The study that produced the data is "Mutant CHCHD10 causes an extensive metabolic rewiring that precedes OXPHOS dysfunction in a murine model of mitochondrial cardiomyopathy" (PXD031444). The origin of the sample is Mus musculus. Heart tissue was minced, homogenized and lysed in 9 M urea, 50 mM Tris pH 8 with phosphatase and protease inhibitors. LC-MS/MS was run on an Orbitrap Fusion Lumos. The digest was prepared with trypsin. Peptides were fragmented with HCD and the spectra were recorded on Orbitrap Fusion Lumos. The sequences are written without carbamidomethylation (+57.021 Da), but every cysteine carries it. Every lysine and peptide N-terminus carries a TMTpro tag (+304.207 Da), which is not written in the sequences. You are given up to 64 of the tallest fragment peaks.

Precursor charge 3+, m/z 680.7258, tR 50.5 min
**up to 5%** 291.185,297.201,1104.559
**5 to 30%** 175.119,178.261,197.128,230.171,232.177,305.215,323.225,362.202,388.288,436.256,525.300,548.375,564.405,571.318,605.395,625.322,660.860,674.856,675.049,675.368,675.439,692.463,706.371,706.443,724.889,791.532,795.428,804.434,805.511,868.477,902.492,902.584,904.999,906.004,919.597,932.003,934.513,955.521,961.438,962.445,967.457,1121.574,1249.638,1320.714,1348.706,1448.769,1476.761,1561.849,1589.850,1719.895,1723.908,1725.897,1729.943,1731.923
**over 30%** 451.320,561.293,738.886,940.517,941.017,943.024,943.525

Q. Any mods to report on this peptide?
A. No reportable modification.

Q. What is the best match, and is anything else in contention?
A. {"MMRPVSDQVQIK": 0.99}

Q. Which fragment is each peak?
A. intact tag (305.215) | b3++ (362.202) | b1+ (436.256) | y1+ (451.320) | b7++ (561.293) | y2+ (564.405) | b8++ (625.322) | b9++ (674.856) | prec-NH3+++ (675.049) | y3-NH3+ (675.439) | y3+ (692.463) | b3-NH3+ (706.371) | b10++ (738.886) | y4+ (791.532) | b11++ (795.428) | b5-NH3+ (902.492) | y5+ (919.597) | b7-NH3+ (1104.559) | b7+ (1121.574) | b8+ (1249.638) | a9+ (1320.714) | b9+ (1348.706) | a10+ (1448.769) | b10+ (1476.761) | a11+ (1561.849) | b11+ (1589.850)

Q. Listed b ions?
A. b1, b3, b7, b8, b9, b10 and b11.

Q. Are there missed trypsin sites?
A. No site was missed.

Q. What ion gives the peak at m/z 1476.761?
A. The peak at m/z 1476.761 is assigned to b10+, which represents the first 10 residues (MMRPVSDQVQ), charge 1+.

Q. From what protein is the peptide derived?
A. PAT complex subunit CCDC47 (Ccdc47, Q9D024), residues 237 to 248.